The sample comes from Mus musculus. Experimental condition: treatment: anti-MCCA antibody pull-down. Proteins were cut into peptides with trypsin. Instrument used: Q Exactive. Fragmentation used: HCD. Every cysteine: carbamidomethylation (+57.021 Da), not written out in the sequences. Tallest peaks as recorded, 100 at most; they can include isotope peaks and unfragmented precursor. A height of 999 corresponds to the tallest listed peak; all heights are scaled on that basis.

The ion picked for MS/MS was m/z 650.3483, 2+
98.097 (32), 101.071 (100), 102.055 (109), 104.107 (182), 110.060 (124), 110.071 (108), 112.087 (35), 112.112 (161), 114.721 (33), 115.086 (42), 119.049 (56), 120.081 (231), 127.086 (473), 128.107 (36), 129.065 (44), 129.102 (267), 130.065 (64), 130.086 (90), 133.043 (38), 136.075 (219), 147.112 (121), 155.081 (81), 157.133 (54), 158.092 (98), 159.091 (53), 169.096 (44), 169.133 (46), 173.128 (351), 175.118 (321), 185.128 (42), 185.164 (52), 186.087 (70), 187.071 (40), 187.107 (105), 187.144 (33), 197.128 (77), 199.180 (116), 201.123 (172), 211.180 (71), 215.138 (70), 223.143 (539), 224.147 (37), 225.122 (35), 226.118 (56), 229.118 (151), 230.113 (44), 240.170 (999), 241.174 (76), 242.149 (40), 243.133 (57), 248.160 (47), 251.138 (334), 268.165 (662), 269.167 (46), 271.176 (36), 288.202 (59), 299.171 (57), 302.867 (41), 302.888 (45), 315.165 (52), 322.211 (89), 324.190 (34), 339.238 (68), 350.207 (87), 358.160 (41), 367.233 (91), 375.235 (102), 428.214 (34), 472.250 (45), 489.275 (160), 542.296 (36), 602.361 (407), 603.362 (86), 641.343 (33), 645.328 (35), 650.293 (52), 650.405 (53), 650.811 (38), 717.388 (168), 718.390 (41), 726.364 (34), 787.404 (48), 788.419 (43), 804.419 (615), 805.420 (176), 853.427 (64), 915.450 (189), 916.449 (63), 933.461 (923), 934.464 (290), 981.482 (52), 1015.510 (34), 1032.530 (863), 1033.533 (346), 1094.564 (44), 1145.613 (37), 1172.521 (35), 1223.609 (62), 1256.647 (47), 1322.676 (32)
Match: (+26.02)-QLVESDINSLR
Conf.: highly likely
PTMs: an acetaldehyde adduct on the N-terminus; Theoretical neutral mass: 1298.6830 Da; Precursor error: -0.8 ppm; Bond coverage: 10 of 10; Neutral mass: 1298.682 Da; Order not fixed by the main ion series: none
Matched peaks: 101.071 = Q immonium | 102.055 = E immonium | 112.087 = R-NH3 immonium | 127.086 = a(1) | 155.081 = b(1) | 158.092 = y(1)-NH3 | 173.128 = int SL-CO | 175.118 = y(1) | 201.123 = int SL | 229.118 = int VE | 240.170 = a(2) | 241.174 = a(2) isotope | 251.138 = b(2)-NH3 | 268.165 = b(2) | 269.167 = b(2) isotope | 271.176 = y(2)-NH3 | 288.202 = y(2) | 315.165 = int INS | 339.238 = a(3) | 350.207 = b(3)-NH3 | 367.233 = b(3) | 375.235 = y(3) | 472.250 = y(4)-NH3 | 489.275 = y(4) | 602.361 = y(5) | 603.362 = y(5) isotope | 641.343 = p-H2O^2 | 717.388 = y(6) | 718.390 = y(6) isotope | 804.419 = y(7) | 805.420 = y(7) isotope | 915.450 = y(8)-H2O | 916.449 = y(8)-H2O isotope | 933.461 = y(8) | 934.464 = y(8) isotope | 1015.510 = y(9)-NH3 | 1032.530 = y(9) | 1033.533 = y(9) isotope | 1145.613 = y(10)